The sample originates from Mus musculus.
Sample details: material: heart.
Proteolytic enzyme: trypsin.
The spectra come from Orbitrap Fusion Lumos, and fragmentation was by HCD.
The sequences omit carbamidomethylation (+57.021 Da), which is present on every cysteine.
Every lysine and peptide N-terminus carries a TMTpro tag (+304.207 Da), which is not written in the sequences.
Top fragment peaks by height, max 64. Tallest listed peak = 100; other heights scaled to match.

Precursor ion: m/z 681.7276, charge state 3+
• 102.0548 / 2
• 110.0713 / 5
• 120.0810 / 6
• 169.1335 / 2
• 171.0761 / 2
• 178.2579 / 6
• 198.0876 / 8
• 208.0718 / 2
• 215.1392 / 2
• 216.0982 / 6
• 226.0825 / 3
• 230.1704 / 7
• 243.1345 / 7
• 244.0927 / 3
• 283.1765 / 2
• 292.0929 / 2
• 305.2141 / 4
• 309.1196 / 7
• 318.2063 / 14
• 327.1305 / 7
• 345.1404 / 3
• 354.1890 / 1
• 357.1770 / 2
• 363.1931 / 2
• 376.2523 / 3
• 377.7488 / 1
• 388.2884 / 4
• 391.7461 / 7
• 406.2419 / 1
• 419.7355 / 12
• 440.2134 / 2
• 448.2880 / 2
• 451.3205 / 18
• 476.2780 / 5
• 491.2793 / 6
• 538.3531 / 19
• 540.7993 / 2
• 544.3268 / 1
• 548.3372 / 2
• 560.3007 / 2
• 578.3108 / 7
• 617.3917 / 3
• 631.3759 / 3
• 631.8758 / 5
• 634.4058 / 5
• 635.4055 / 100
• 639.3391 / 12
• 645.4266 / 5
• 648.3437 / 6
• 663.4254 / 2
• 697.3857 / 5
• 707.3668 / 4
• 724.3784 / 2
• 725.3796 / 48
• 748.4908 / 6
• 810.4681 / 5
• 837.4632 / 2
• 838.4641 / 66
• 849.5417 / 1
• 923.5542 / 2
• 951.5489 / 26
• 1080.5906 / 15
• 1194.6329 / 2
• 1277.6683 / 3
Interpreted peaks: 451.3205 [y1 +K], 538.3531 [y2 +S], 635.4055 [y3 +P], 318.2063 [y3²⁺], 748.4908 [y4 +L], 849.5417 [y5 +T], 376.2523 [b1 +A], 491.2793 [b2 +D], 578.3108 [b3 +S], 725.3796 [b4 +F], 838.4641 [b5 +L], 951.5489 [b6 +L], 1080.5906 [b7 +E], 1194.6329 [b8 +N], 617.3917 [y3-H2O], 560.3007 [b3-H2O], 707.3668 [b4-H2O], 1277.6683 [b9-H2O], 697.3857 [a4], 810.4681 [a5], 923.5542 [a6], 198.0876 [internal NT-H2O], 215.1392 [internal TL], 216.0982 [internal NT], 226.0825 [internal EN-H2O], 243.1345 [internal LE], 244.0927 [internal EN], 327.1305 [internal ENT-H2O], 345.1404 [internal ENT], 357.1770 [internal LEN], 102.0548 [imm. E], 120.0810 [imm. F], 305.2141 [cleaved tag]
Leading candidate: ADSFLLENTLPSK
Confidence: confident, 99%
Other contenders: none found
Elemental formula: C80[13C]14H153N17[15N]4O28 | Monoisotopic mass: 2042.1545 Da | Precursor error: +3.2 ppm | Explained intensity: 78% | Backbone bonds with an ion: 12 of 12 | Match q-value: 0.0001 | Taxon: Mus musculus